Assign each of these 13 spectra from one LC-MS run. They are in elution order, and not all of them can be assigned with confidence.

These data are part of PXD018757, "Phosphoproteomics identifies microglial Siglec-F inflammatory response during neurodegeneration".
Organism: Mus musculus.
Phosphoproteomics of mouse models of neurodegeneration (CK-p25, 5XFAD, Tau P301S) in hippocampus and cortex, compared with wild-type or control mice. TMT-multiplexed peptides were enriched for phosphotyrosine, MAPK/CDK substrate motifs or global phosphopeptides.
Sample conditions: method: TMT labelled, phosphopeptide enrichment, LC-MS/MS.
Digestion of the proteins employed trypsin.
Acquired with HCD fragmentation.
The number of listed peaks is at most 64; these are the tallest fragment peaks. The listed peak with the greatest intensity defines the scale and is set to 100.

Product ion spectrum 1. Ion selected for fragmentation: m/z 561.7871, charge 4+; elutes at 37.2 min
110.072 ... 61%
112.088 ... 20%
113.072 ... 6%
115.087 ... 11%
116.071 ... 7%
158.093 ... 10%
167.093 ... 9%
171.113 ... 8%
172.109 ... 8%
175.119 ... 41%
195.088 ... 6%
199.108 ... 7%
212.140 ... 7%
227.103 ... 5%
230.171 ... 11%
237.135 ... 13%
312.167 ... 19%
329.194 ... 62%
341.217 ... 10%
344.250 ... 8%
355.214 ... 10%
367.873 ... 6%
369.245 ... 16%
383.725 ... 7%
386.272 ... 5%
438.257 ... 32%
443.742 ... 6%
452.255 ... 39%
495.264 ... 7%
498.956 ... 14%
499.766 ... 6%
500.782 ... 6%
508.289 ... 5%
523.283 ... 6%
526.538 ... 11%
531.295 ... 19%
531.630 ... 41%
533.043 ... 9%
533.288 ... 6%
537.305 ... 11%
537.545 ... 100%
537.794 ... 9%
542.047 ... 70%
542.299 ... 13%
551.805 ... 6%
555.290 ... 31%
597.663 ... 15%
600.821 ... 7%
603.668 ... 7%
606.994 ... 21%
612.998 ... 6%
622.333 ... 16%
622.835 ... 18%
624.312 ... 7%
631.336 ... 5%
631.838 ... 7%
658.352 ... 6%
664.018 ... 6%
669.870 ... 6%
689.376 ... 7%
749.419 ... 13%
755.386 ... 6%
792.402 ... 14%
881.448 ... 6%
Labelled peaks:
175.119  y1
329.194  y3
555.290  y5
386.272  b1
355.214  b4^2+
383.725  b5^2+
452.255  b6^2+
500.782  b7^2+
367.873  b8^3+
508.289  b12^3+
158.093  y1-NH3
312.167  y3-NH3
624.312  y6-H3PO4
792.402  y8-H3PO4
523.283  y10-H3PO4^2+
622.333  y12-H3PO4^2+
749.419  b5-NH3
443.742  b6-NH3^2+
542.299  b8-H2O^2+
110.072  H immonium
112.088  R-NH3 immonium
230.171  whole tag
622.835  y12-H3PO4^2+ isotope
Candidate: [TMT6plex]-RPPEGHPTPRPAS[Phospho]PEPGR
Match confidence: very likely, 95%
Lower-ranked matches: none
Molecular formula: C91[13C]4H152N30[15N]O30P
Calculated mass: 2243.1164 Da
Protein: Caskin-1 (Caskin1, Q6P9K8)
Location: 1024-1041
Precursor neutral mass: 2243.119 Da

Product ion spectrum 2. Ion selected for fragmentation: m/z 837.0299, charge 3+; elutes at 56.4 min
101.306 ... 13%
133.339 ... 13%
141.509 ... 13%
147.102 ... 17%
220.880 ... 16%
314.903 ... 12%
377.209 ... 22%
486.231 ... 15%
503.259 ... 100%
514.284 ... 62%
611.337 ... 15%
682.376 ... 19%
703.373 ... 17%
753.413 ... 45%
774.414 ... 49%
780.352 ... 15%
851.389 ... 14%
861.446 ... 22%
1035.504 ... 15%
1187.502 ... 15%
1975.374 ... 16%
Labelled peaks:
503.259  y5
703.373  y7
774.414  y8
861.446  y9
1035.504  y11
780.352  b5
851.389  b6
486.231  y5-NH3
514.284  b3-H3PO4
611.337  b4-H3PO4
682.376  b5-H3PO4
753.413  b6-H3PO4
Candidate: [TMT6plex]-SQS[Phospho]PAASDC[Carbamidomethyl]SSSSSSASLPSSGR
Match confidence: likely, 65%
Lower-ranked matches: [TMT6plex]-S[Phospho]QSPAASDC[Carbamidomethyl]SSSSSSASLPSSGR [long shot, 20%]
Positional isomers that this scan does not fully resolve.
Protein: BAG family molecular chaperone regulator 3 (Bag3, Q9JLV1)
Location: 177-199
Precursor neutral mass: 2508.068 Da

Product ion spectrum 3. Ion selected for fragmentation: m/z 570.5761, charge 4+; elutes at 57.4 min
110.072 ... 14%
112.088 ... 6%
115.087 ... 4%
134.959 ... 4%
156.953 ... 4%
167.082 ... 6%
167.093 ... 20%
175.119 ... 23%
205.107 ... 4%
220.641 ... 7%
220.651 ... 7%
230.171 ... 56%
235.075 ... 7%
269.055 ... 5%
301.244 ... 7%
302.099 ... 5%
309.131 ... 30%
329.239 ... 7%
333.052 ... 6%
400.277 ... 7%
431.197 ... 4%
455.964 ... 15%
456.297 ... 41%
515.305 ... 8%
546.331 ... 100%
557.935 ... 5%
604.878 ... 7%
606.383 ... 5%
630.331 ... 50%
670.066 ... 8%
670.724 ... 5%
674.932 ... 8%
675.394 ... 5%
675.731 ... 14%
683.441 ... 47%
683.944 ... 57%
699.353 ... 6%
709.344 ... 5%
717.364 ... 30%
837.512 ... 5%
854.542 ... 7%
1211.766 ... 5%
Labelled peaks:
175.119  y1
329.239  b1
400.277  b2
515.305  b3
630.331  b4
717.364  b5
854.542  y6-H3PO4
675.394  y8-NH3^2+
683.441  y9-H3PO4^2+
699.353  b5-H2O
301.244  a1
302.099  ADD internal
112.088  R-NH3 immonium
230.171  whole tag
683.944  y9-H3PO4^2+ isotope
Candidate: [TMT6plex]-VADDSVPGK[TMT6plex]PGS[Phospho]VK[TMT6plex]R
Match confidence: near certain, 99%
Lower-ranked matches: none
Molecular formula: C88[13C]12H171N23[15N]3O31P
Calculated mass: 2278.2655 Da
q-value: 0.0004
Protein: Telomerase-binding protein EST1A (Smg6, P61406)
Location: 228-242
Precursor neutral mass: 2278.275 Da

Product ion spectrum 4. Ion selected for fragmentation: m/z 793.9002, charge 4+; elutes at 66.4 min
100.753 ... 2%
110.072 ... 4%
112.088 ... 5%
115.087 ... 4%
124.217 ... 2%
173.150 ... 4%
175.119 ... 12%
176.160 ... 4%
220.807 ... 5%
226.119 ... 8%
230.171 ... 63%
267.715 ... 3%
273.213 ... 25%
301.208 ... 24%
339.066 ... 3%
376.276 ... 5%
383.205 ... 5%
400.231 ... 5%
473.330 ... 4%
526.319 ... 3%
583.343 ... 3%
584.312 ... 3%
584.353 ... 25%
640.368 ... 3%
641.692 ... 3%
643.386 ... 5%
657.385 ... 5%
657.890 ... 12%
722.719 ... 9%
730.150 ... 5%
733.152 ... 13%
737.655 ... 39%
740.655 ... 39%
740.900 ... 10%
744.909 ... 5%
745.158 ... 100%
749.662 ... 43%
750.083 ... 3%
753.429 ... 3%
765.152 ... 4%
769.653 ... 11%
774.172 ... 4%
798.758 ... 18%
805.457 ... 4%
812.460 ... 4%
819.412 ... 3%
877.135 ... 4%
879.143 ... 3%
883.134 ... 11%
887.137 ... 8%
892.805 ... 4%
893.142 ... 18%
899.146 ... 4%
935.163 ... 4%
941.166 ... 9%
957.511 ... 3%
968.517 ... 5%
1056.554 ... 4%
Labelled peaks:
175.119  y1
400.231  y4
584.353  y6
301.208  b1
526.319  b3
583.343  b4
657.385  b9^2+
805.457  b12^2+
383.205  y4-NH3
968.517  y10-H3PO4
273.213  a1
112.088  R-NH3 immonium
230.171  whole tag
Candidate: [TMT6plex]-APQGTQGSK[TMT6plex]PAQSSRS[Phospho]SS[Phospho]LDALGPAR
Match confidence: long shot, 20%
Lower-ranked matches: [TMT6plex]-APQGTQGSK[TMT6plex]PAQSSRS[Phospho]S[Phospho]SLDALGPAR [long shot, 15%]; [TMT6plex]-APQGTQGSK[TMT6plex]PAQSS[Phospho]RSSS[Phospho]LDALGPAR [long shot, 10%]; [TMT6plex]-APQGTQGSK[TMT6plex]PAQS[Phospho]SRSSS[Phospho]LDALGPAR [long shot, 10%]
Positional isomers that this scan does not fully resolve.
Precursor neutral mass: 3171.572 Da

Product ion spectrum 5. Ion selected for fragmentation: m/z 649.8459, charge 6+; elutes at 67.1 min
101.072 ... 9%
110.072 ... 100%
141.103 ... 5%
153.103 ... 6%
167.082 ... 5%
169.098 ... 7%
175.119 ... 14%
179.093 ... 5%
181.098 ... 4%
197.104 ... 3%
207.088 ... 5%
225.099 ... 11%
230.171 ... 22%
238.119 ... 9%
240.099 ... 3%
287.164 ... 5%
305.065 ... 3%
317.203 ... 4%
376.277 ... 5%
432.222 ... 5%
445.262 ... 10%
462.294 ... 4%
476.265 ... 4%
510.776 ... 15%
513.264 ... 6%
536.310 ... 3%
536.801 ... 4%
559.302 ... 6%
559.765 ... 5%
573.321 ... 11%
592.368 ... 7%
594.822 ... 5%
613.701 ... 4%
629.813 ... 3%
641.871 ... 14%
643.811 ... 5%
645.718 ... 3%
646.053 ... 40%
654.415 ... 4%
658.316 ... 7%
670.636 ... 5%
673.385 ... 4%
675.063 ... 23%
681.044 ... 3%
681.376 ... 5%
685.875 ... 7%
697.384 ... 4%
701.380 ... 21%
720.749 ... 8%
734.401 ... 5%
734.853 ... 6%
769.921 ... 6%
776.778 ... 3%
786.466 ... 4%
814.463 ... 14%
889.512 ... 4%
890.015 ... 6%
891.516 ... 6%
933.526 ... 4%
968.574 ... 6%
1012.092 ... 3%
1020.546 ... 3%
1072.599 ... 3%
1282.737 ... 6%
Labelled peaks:
175.119  y1
432.222  y3
658.316  y5
1072.599  y7
536.801  y7^2+
1282.737  y9
641.871  y9^2+
613.701  y12^3+
968.574  y13^2+
646.053  y13^3+
1012.092  y14^2+
675.063  y14^3+
720.749  y15^3+
776.778  y17^3+
317.203  b1
445.262  b2
573.321  b3
701.380  b4
814.463  b5
476.265  b6^2+
559.765  b7^2+
643.811  b9^2+
697.384  y10-NH3^2+
1020.546  b7-H3PO4
510.776  b7-H3PO4^2+
559.302  b8-H3PO4^2+
594.822  b9-H3PO4^2+
673.385  a4
786.466  a5
141.103  PA-CO internal
169.098  PA internal
197.104  HS-CO internal
207.088  HS-H2O internal
225.099  HS internal
305.065  HS[Phospho] internal
654.415  PAK[TMT6plex]Q internal
101.072  Q immonium
110.072  H immonium
230.171  whole tag
Candidate: [TMT6plex]-SQQQLHS[Phospho]PALS[Phospho]PAHSPAK[TMT6plex]QPLGK[TMT6plex]PEQER
Match confidence: very likely, 85%
Lower-ranked matches: [TMT6plex]-SQQQLHS[Phospho]PALSPAHS[Phospho]PAK[TMT6plex]QPLGK[TMT6plex]PEQER [long shot, 10%]
Positional isomers that this scan does not fully resolve.
Molecular formula: C155[13C]12H274N45[15N]3O54P2
Calculated mass: 3892.9959 Da
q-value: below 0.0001
Protein: Protein bassoon (Bsn, O88737)
Location: 235-262
Precursor neutral mass: 3893.032 Da

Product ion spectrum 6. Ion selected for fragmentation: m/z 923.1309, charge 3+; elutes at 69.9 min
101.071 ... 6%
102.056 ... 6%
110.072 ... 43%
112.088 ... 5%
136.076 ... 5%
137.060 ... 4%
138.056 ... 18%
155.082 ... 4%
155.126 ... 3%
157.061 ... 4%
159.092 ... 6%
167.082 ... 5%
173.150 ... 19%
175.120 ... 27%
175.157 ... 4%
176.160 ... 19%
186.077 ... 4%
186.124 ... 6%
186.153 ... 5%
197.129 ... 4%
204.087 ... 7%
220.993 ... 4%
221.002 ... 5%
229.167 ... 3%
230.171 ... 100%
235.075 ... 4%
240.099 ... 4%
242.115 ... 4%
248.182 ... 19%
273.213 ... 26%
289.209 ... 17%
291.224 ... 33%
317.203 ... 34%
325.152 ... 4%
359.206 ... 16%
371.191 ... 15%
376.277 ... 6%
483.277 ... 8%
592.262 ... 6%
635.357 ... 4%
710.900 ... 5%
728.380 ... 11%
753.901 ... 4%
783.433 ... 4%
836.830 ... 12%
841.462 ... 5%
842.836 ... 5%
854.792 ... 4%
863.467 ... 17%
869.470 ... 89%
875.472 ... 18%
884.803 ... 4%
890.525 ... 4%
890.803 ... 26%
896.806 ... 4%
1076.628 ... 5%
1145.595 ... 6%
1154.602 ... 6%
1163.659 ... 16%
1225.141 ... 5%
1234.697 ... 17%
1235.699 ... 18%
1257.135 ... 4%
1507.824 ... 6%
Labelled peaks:
175.120  y1
359.206  y3
890.525  y6
1076.628  y8
1163.659  y9
1234.697  y10
710.900  y12^2+
1507.824  y13
317.203  b1
483.277  b3-H3PO4
728.380  b6-H3PO4
841.462  b7-H3PO4
289.209  a1
112.088  R-NH3 immonium
230.171  whole tag
1235.699  y10 isotope
Candidate: [TMT6plex]-SPS[Phospho]ASSLSSM[Oxidation]SSVASSVSSK[TMT6plex]PSR
Match confidence: long shot, 35%
Lower-ranked matches: [TMT6plex]-SPSAS[Phospho]SLSSM[Oxidation]SSVASSVSSK[TMT6plex]PSR [long shot, 30%]; [TMT6plex]-SPSASS[Phospho]LSSM[Oxidation]SSVASSVSSK[TMT6plex]PSR [long shot, 25%]; [TMT6plex]-SPSASSLS[Phospho]SM[Oxidation]SSVASSVSSK[TMT6plex]PSR [long shot, 5%]
Positional isomers that this scan does not fully resolve.
Protein: CAP-Gly domain-containing linker protein 1 (Clip1, Q922J3)
Location: 309-331
Precursor neutral mass: 2766.371 Da

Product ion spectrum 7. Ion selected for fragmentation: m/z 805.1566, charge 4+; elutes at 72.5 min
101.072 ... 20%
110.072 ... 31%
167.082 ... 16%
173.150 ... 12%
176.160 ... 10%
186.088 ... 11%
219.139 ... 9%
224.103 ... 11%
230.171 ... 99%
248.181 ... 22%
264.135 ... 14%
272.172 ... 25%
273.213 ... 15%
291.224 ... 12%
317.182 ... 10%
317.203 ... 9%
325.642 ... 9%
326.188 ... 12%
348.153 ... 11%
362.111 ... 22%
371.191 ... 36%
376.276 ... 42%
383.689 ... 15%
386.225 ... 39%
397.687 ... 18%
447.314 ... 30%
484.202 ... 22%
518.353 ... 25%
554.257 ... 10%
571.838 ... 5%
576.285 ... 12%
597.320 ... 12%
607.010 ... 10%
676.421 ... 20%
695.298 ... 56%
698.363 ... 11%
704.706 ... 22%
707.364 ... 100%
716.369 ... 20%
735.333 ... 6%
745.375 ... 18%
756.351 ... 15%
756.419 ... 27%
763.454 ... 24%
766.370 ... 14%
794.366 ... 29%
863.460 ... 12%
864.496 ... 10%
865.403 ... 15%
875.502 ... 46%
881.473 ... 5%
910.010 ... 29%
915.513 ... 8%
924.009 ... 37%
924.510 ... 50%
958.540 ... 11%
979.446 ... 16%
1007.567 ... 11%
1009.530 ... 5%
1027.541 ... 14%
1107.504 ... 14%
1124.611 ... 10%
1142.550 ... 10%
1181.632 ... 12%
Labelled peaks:
376.276  y1
447.314  y2
518.353  y3
676.421  y5
763.454  y6
864.496  y7
1124.611  y9
1181.632  y10
875.502  y14^2+
317.203  b1
484.202  b2
695.298  b4
794.366  b5
865.403  b6
979.446  b7
1107.504  b8
910.010  y15-H3PO4^2+
958.540  y16-H3PO4^2+
386.225  b2-H3PO4
597.320  b4-H3PO4
881.473  b7-H3PO4
1009.530  b8-H3PO4
766.370  a5
362.111  PPS[Phospho] internal
101.072  Q immonium
230.171  whole tag
Candidate: [TMT6plex]-SS[Phospho]PNVANQPPS[Phospho]PGGK[TMT6plex]GPYTSGTAAK[TMT6plex]
Match confidence: near certain, 98%
Lower-ranked matches: none
Molecular formula: C125[13C]12H222N33[15N]3O48P2
Calculated mass: 3216.5826 Da
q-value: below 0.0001
Protein: Afadin (Afdn, Q9QZQ1)
Location: 1172-1196
Precursor neutral mass: 3216.597 Da

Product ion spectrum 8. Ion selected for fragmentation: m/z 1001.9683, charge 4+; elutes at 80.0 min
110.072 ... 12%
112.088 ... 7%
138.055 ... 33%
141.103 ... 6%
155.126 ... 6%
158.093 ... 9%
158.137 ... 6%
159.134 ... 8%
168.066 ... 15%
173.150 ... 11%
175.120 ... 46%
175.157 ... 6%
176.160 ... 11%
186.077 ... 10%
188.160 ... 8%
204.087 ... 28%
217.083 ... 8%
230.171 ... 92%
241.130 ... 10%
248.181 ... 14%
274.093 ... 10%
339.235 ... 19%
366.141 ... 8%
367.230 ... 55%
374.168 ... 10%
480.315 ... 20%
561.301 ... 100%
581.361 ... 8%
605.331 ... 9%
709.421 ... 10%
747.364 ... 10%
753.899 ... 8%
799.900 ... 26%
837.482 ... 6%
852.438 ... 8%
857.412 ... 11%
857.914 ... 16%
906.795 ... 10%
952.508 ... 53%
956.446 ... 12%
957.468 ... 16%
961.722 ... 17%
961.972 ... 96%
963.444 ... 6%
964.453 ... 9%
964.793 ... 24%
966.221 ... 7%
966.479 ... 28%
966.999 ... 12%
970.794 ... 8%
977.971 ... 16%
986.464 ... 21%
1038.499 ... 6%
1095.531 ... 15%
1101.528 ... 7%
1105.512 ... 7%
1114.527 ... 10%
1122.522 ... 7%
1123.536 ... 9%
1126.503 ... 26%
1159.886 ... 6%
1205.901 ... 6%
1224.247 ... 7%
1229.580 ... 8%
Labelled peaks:
175.120  y1
561.301  y5
747.364  y7
963.444  y9
1126.503  y10
799.900  y12^2+
857.412  y13^2+
367.230  b1
480.315  b2
581.361  b3
709.421  b4
837.482  b5
952.508  b6
605.331  b8^2+
753.899  b11^2+
158.093  y1-NH3
374.168  y3-NH3
852.438  b13-H3PO4^2+
339.235  a1
217.083  DT internal
110.072  H immonium
112.088  R-NH3 immonium
230.171  whole tag
857.914  y13^2+ isotope
Candidate: [TMT6plex]-HLTQQDTRPAEQS[Phospho]LDM[Oxidation]DDK[TMT6plex]DYSEADGLSER
Match confidence: very likely, 90%
Lower-ranked matches: [TMT6plex]-HLTQQDT[Phospho]RPAEQSLDM[Oxidation]DDK[TMT6plex]DYSEADGLSER [long shot, 5%]
Positional isomers that this scan does not fully resolve.
Molecular formula: C156[13C]8H261N44[15N]2O66PS
Calculated mass: 4003.8148 Da
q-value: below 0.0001
Protein: Band 4.1-like protein 1 (Epb41l1, Q9Z2H5)
Location: 48-77
Precursor neutral mass: 4003.844 Da

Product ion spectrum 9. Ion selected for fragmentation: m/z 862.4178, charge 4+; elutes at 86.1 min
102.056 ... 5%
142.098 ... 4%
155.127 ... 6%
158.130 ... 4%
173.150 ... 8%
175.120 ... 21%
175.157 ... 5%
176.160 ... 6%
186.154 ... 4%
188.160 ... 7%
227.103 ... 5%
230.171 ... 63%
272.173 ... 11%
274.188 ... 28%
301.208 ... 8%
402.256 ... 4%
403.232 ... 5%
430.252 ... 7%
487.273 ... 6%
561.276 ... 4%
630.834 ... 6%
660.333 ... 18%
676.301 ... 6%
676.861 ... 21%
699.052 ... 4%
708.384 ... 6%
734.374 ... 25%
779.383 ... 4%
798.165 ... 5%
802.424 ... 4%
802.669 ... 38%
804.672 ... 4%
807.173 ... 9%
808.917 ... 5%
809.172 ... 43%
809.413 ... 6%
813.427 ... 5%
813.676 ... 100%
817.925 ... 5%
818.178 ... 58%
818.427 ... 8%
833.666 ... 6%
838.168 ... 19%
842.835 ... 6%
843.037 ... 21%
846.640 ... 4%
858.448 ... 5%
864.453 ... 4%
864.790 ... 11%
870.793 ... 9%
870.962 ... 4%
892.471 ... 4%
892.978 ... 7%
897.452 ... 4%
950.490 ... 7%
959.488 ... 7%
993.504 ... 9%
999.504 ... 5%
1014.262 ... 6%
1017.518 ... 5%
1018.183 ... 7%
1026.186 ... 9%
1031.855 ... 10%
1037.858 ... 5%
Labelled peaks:
175.120  y1
274.188  y2
403.232  y3
660.333  y5
959.488  y8
301.208  b1
430.252  b2
487.273  b3
779.383  b5
676.861  b8^2+
734.374  b9^2+
818.427  b11-H3PO4^2+
402.256  a2
102.056  E immonium
230.171  whole tag
Candidate: [TMT6plex]-AEGYEK[TMT6plex]TDDVS[Phospho]EK[TMT6plex]TS[Phospho]LADQEEVR
Match confidence: toss-up, 55%
Lower-ranked matches: [TMT6plex]-AEGYEK[TMT6plex]TDDVS[Phospho]EK[TMT6plex]T[Phospho]SLADQEEVR [long shot, 25%]; [TMT6plex]-AEGYEK[TMT6plex]TDDVSEK[TMT6plex]T[Phospho]S[Phospho]LADQEEVR [long shot, 20%]
Positional isomers that this scan does not fully resolve.
Protein: Phospholipid-transporting ATPase IA (Atp8a1, P70704)
Location: 15-37
Precursor neutral mass: 3445.642 Da

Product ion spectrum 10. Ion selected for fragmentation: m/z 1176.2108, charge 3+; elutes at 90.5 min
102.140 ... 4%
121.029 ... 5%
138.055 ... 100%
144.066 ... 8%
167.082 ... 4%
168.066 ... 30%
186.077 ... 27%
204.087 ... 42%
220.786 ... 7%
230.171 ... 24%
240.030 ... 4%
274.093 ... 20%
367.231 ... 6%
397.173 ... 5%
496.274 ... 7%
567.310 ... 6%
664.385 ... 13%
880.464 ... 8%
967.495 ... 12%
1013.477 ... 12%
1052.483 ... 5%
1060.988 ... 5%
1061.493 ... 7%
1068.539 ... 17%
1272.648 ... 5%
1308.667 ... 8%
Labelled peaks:
664.385  y5
880.464  y7
967.495  y8
1068.539  y9
1060.988  y21^2+
367.231  b1
496.274  b2
567.310  b3
1013.477  b7
1052.483  y21-NH3^2+
1308.667  b10-H3PO4
397.173  PPSD internal
230.171  whole tag
1061.493  y21^2+ isotope
Candidate: [TMT6plex]-HEATSEEILS[Phospho]PPSDSGGPDGSVTSSEGSSGK[TMT6plex]
Match confidence: likely, 70%
Lower-ranked matches: [TMT6plex]-HEATSEEILSPPSDS[Phospho]GGPDGSVTSSEGSSGK[TMT6plex] [long shot, 5%]; [TMT6plex]-HEATSEEILSPPS[Phospho]DSGGPDGSVTSSEGSSGK[TMT6plex] [long shot, 5%]
Positional isomers that this scan does not fully resolve.
Protein: [F-actin]-monooxygenase MICAL3 (Mical3, Q8CJ19)
Location: 1656-1686
Precursor neutral mass: 3525.611 Da

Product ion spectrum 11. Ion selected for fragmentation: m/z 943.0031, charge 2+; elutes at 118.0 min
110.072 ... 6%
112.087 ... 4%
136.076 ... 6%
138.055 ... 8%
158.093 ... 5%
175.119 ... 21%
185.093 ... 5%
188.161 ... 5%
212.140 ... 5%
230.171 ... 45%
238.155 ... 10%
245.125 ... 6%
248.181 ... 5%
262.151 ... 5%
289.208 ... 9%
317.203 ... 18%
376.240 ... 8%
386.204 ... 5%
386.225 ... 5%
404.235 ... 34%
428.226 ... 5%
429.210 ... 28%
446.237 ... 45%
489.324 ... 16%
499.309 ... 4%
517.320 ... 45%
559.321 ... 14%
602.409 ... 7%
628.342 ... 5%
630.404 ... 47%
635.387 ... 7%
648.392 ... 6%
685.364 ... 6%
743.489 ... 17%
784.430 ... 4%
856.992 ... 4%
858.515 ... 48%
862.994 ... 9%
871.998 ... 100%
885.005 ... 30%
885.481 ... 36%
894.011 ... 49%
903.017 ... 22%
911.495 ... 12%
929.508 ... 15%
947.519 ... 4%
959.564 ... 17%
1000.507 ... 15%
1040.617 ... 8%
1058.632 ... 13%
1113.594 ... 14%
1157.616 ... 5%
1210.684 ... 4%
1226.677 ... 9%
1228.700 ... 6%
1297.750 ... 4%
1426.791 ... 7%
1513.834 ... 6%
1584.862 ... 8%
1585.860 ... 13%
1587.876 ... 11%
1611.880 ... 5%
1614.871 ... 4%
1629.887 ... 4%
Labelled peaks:
175.119  y1
262.151  y2
446.237  y4
559.321  y5
317.203  b1
404.235  b2
517.320  b3
630.404  b4
743.489  b5
858.515  b6
959.564  b7
1058.632  b8
158.093  y1-NH3
245.125  y2-NH3
428.226  y4-H2O
429.210  y4-NH3
628.342  y6-H3PO4
929.508  y9-H3PO4
1157.616  y11-H3PO4
386.225  b2-H2O
499.309  b3-H2O
1040.617  b8-H2O
1228.700  b10-H3PO4
289.208  a1
376.240  a2
489.324  a3
602.409  a4
894.011  p-H3PO4^2+
185.093  PS internal
112.087  R-NH3 immonium
230.171  whole tag
Candidate: [TMT6plex]-SSLLLDTVTS[Phospho]IPSSR
Match confidence: near certain, 98%
Lower-ranked matches: none
Molecular formula: C75[13C]4H139N19[15N]O30P
Calculated mass: 1883.9808 Da
Protein: Microtubule-associated protein 1A (Map1a, Q9QYR6)
Location: 864-878
Precursor neutral mass: 1883.992 Da

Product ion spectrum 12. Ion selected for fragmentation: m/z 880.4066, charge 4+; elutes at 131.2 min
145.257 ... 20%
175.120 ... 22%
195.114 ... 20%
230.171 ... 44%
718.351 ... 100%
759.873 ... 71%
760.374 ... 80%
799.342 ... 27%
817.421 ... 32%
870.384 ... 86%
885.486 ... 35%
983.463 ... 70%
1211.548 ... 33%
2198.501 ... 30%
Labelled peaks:
175.120  y1
718.351  y7
817.421  y8
1211.548  y11
759.873  y14^2+
799.342  b5
870.384  b6
983.463  b7
885.486  b7-H3PO4
195.114  PP internal
230.171  whole tag
760.374  y14^2+ isotope
Candidate: [TMT6plex]-SS[Phospho]SLDALVADSEGEGGSEPPIC[Carbamidomethyl]YAVGSQSSPR
Match confidence: toss-up, 40%
Lower-ranked matches: [TMT6plex]-SSS[Phospho]LDALVADSEGEGGSEPPIC[Carbamidomethyl]YAVGSQSSPR [long shot, 35%]; [TMT6plex]-S[Phospho]SSLDALVADSEGEGGSEPPIC[Carbamidomethyl]YAVGSQSSPR [long shot, 15%]
Positional isomers that this scan does not fully resolve.
Protein: Rho guanine nucleotide exchange factor 28 (Arhgef28, P97433)
Location: 476-507
Precursor neutral mass: 3517.597 Da

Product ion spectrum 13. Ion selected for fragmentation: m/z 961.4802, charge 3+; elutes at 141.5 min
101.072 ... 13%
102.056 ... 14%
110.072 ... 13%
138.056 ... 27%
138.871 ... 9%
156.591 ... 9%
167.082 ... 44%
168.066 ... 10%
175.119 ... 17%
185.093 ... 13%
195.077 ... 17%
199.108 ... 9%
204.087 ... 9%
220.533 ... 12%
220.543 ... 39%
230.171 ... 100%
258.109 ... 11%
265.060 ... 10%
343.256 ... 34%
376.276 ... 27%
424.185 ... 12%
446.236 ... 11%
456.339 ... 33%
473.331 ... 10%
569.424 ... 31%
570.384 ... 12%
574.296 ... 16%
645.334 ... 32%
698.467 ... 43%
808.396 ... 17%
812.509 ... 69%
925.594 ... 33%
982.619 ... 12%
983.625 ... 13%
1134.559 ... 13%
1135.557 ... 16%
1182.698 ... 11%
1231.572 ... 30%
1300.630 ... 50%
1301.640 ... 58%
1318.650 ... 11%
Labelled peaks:
175.119  y1
446.236  y4
574.296  y5
645.334  y6
808.396  y7
1134.559  y10
343.256  b1
456.339  b2
569.424  b3
698.467  b4
812.509  b5
925.594  b6
982.619  b7
1182.698  b9
1300.630  y12-H3PO4
199.108  PT internal
258.109  QE internal
265.060  PS[Phospho] internal
101.072  Q immonium
102.056  E immonium
230.171  whole tag
983.625  b7 isotope
1135.557  y10 isotope
1301.640  y12-H3PO4 isotope
Candidate: [TMT6plex]-ILLENLGEASSQPS[Phospho]PTQYAQEAAR
Match confidence: likely, 80%
Lower-ranked matches: [TMT6plex]-ILLENLGEASS[Phospho]QPSPTQYAQEAAR [long shot, 10%]; [TMT6plex]-ILLENLGEAS[Phospho]SQPSPTQYAQEAAR [long shot, 5%]
Positional isomers that this scan does not fully resolve.
Protein: Intermembrane lipid transfer protein VPS13C (Vps13c, Q8BX70)
Location: 1878-1901
Precursor neutral mass: 2881.419 Da